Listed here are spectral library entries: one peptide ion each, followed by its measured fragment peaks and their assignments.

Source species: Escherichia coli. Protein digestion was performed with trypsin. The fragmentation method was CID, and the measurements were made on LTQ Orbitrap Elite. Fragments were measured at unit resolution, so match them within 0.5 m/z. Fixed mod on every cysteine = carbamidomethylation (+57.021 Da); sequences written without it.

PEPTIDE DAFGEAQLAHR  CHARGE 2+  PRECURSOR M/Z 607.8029
288.94	9	?
304.12	6	?
312.01	32	y2
333.94	11	b3
383.08	48	y3
383.97	5	y3 isotope
391.02	11	b4
441.35	35	y8(2+)
460.00	6	?
474.00	9	?
475.01	5	?
480.05	8	?
483.99	6	?
488.10	6	?
490.20	5	?
492.14	22	?
493.13	7	?
496.16	32	y4
497.20	8	y4 isotope
502.07	9	b5-H2O
505.50	7	?
506.25	6	?
507.17	10	?
508.08	43	?
509.07	13	?
510.12	6	?
514.78	100	y9(2+)
520.16	19	b5
521.10	8	b5 isotope
546.05	6	?
550.18	37	y10(2+)
550.94	12	?
555.25	6	?
561.10	8	?
562.97	8	?
572.07	7	?
573.06	8	b6-H2O
577.14	17	?
579.11	18	?
589.17	38	?
590.21	33	?
591.10	18	?
597.77	38	?
598.94	77	prec-H2O(2+)
624.20	35	y5
625.09	11	y5 isotope
637.11	7	?
695.25	75	y6
696.24	22	y6 isotope
719.10	8	b7
748.19	8	?
824.23	14	y7
825.16	7	y7 isotope
832.27	13	b8
854.26	6	?
864.24	7	y8-NH3
881.27	51	y8
882.28	23	y8 isotope
903.16	12	b9
904.13	7	b9 isotope
982.38	13	?
983.25	7	?
1028.27	8	y9
1040.29	11	b10
Confidence in the match: confident

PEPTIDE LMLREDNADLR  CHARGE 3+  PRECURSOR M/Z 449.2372
168.94	25	?
172.97	45	?
174.07	4	?
174.92	7	y1
185.01	22	?
196.97	4	?
200.91	48	?
201.88	4	?
212.97	15	?
214.95	4	?
216.96	25	a2
217.92	4	?
244.99	18	b2
252.97	6	?
272.65	6	?
285.00	4	?
287.06	4	?
288.09	28	y2
288.97	4	?
303.30	5	?
320.09	3	?
332.08	10	?
336.19	3	?
348.65	10	?
352.45	3	?
370.96	5	?
384.08	3	?
403.17	14	y3
404.20	6	?
412.61	5	?
413.22	4	?
417.52	12	?
418.40	5	?
421.11	8	?
426.75	12	?
428.34	4	?
430.11	6	?
431.07	17	?
432.07	10	?
434.40	3	?
436.69	8	b7(2+)
439.12	7	?
440.02	28	?
443.04	9	?
474.08	4	y4
493.08	18	?
494.57	10	y8(2+)
503.58	6	?
514.23	3	b4
521.41	3	?
529.66	10	b9(2+)
542.55	11	?
551.35	100	y9(2+)
558.69	30	?
565.19	19	?
566.44	21	?
567.35	88	?
608.60	4	?
616.87	32	y10(2+)
624.13	12	?
696.25	93	?
697.24	36	?
698.20	5	?
814.18	5	?
Confidence in the match: confident

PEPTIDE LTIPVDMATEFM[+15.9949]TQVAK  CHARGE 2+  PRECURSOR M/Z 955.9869
310.11	4	b3-H2O
312.09	7	?
457.38	6	?
458.38	9	?
514.31	4	?
546.42	12	y5
551.34	4	?
622.42	9	?
638.98	4	?
639.66	5	?
693.48	11	y6
694.44	8	?
710.05	6	?
711.50	5	?
726.09	4	?
744.47	4	?
751.39	4	?
752.52	10	b7-H2O
761.23	5	?
776.08	4	?
783.48	26	y14-H2O(2+)
792.59	100	y14(2+)
793.39	10	?
806.68	5	?
822.61	4	?
823.58	10	b8-H2O or y7-NH3
824.59	16	?
825.48	10	?
839.65	4	?
840.34	26	y7
841.43	17	?
842.44	4	?
849.17	10	y15(2+)
850.01	5	?
905.46	4	?
906.49	4	?
919.84	4	?
923.62	4	?
924.55	8	b9-H2O
937.85	6	?
938.53	8	?
947.31	4	?
969.51	15	y8
1053.39	8	?
1070.45	27	y9
1071.52	18	?
1072.71	4	?
1073.75	4	?
1141.52	15	y10
1142.68	9	y10 isotope
1143.63	4	?
1249.56	4	?
1268.78	4	?
1272.65	13	y11
1273.64	9	y11 isotope
1274.60	7	?
1366.23	5	?
1387.50	12	y12
1388.70	4	y12 isotope
1389.64	6	?
1438.68	5	a13
1583.75	16	y14
1584.74	23	?
1585.74	7	?
Confidence in the match: confident

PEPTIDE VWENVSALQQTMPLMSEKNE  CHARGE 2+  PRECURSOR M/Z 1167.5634
390.26	5	y3
606.35	14	y5
607.38	4	y5 isotope
611.29	6	b5-NH3
628.46	10	b5
737.14	11	y6
769.47	6	b7-NH3
783.27	5	?
818.31	5	?
837.51	5	?
839.58	4	?
882.51	8	b8-NH3
899.60	8	b8
900.52	6	b8 isotope
928.56	4	?
930.45	5	y8-NH3
947.36	100	y8
948.28	32	y8 isotope
951.23	5	?
1011.69	6	?
1025.61	5	?
1027.64	7	b9
1078.25	22	y9
1079.26	6	y9 isotope
1137.69	4	b10-H2O
1138.43	5	b10-NH3
1150.62	7	?
1155.63	10	b10
1180.59	4	?
1256.51	10	b11
1257.47	10	?
1273.95	5	?
1291.57	5	?
1307.48	9	y11
1318.60	4	?
1352.67	6	?
1353.61	6	?
1369.55	6	b12-H2O
1370.53	23	b12-NH3
1371.63	7	b12-NH3 isotope
1387.66	23	b12
1389.79	4	?
1418.54	12	y12-NH3
1419.61	11	y12-NH3 isotope
1435.65	6	y12
1436.62	8	?
1437.50	6	?
1548.55	14	y13
1549.67	8	y13 isotope
1579.77	6	b14-H2O
1597.87	7	b14
1598.79	6	b14 isotope
1619.38	4	?
1620.02	10	y14
1706.80	21	y15
1707.79	13	y15 isotope
1708.87	4	?
1711.56	5	?
1712.75	4	?
1728.74	5	b15
1729.78	6	b15 isotope
1730.79	4	?
1919.48	7	?
1945.92	7	?
Confidence in the match: confident